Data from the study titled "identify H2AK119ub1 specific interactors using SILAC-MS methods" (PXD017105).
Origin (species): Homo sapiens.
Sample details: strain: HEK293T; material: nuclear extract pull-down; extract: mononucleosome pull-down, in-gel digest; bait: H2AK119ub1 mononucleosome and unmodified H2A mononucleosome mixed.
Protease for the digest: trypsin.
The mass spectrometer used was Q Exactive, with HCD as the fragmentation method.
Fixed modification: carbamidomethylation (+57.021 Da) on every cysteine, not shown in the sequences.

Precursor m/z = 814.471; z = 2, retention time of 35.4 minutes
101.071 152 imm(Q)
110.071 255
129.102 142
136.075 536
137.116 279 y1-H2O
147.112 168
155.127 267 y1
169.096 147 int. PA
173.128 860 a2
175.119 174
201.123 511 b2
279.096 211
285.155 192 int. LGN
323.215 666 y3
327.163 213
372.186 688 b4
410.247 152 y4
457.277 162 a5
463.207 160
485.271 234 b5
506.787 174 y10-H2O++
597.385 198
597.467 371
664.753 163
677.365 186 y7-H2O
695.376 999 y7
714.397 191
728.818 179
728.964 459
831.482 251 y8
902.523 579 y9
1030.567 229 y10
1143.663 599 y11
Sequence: SLGNILQAK(+8.01)PTSSPAK(+8.01)
Assignment confidence: high
Chemical formula: C58[13C]12H122N16[15N]4O23
Monoisotopic mass: 1626.9276 Da
Bonds covered: 10 of 15
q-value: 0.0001
Source protein: Treacle protein (TCOF1, Q13428)
Organism: Homo sapiens
Precursor neutral mass: 1626.927 Da
Stretches of unproven order: S1-L2, G3-N4, P10-S12, P14-A15